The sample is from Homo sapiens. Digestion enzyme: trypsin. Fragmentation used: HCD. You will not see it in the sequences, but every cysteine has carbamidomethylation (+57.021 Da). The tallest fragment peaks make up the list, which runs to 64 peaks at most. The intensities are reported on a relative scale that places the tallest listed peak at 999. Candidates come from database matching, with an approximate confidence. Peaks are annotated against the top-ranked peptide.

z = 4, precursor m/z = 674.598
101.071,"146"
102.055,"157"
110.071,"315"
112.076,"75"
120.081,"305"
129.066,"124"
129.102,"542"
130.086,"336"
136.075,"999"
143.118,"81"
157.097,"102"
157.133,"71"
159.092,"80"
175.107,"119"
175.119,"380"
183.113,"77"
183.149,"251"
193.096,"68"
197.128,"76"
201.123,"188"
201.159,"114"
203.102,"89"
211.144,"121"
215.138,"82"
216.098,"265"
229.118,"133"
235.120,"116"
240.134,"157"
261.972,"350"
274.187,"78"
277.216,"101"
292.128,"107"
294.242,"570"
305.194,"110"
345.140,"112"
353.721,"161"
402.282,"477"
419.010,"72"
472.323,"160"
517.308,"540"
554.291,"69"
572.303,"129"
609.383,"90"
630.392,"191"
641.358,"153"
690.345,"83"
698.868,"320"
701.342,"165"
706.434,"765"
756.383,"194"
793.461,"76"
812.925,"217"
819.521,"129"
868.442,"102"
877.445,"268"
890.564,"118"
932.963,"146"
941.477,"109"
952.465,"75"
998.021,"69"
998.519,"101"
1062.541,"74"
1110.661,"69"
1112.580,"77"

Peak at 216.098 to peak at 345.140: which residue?
The interval measures 129.042 and matches glutamate (E), residue mass 129.043.

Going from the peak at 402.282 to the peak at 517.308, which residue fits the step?
The two peaks differ by 115.026; this matches aspartate (D), residue mass 115.027.

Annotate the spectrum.
* 175.12 = y1
* 274.19 = y2
* 402.28 = y3
* 517.31 = y4
* 630.39 = y5
* 793.46 = y6
* 641.36 = y10^2+
* 698.87 = y11^2+
* 756.38 = y12^2+
* 812.93 = y13^2+
* 877.45 = y14^2+
* 941.48 = y15^2+
* 998.02 = y16^2+
* 1062.54 = y17^2+
* 216.10 = b2
* 345.14 = b3
* 572.30 = b5
* 701.34 = b6
* 868.44 = y14-18^2+
* 932.96 = y15-17^2+
* 554.29 = b5-18
* 201.12 = VE-28 internal
* 229.12 = VE internal
* 101.07 = immonium Q
* 102.06 = immonium E
* 120.08 = immonium F
* 136.08 = immonium Y
* 998.52 = y16^2+ isotope

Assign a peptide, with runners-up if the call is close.
TNEKVELQELN(+0.98)DRFANYIDKVR
Confidence: near certain

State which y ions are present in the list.
y1, y2, y3, y4, y5, y6, y10, y11, y12, y13, y14, y15, y16 and y17.

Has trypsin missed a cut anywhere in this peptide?
The chain stayed uncut after K4, R13 and K20, which makes 3.